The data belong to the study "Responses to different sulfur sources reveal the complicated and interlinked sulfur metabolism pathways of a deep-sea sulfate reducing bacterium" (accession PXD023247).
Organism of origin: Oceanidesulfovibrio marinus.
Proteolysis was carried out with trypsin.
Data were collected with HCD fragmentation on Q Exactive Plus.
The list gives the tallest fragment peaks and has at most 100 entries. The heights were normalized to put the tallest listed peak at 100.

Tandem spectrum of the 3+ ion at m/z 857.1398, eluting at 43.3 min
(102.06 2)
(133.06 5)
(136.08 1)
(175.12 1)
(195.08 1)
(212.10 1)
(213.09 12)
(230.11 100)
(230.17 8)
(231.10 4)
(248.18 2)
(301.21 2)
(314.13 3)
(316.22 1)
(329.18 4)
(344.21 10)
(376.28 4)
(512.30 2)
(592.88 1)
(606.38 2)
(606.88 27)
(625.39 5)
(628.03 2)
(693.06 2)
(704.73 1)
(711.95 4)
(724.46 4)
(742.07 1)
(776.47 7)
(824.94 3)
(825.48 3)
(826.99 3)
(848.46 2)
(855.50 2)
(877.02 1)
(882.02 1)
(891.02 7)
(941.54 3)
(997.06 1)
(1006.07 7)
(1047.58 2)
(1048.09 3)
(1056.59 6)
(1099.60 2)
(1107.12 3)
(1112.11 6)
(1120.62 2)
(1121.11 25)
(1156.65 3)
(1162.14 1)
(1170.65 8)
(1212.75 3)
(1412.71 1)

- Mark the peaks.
  133.06 y1, 230.11 y2, 329.18 y3, 344.21 b1, 512.30 b3, 625.39 b4, 724.46 b5, 855.50 b6, 1212.75 b7, 606.88 b7^2, 711.95 b9^2, 776.47 b10^2, 826.99 b11^2, 891.02 b12^2, 941.54 b13^2, 1006.07 b14^2, 1056.59 b15^2, 1121.11 b16^2, 1170.65 b17^2, 212.10 y2-18, 213.09 y2-17, 882.02 b12-18^2, 997.06 b14-18^2, 1047.58 b15-18^2, 1048.09 b15-17^2, 1112.11 b16-18^2, 1162.14 b17-17^2, 316.22 a1, 231.10 internal ET, 102.06 imm. E, 230.17 tag ion

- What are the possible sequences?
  {"(tmt)-NPALVMK(tmt)PIETQTETEVPN": "confident"}

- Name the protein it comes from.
  Pyruvate:ferredoxin oxidoreductase (nifJ, A0ABX6NC80), residues 756 to 774.

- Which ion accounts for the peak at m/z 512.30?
  You are looking at b3 at m/z 512.30, which corresponds to the first 3 residues (NPA), charge 1+.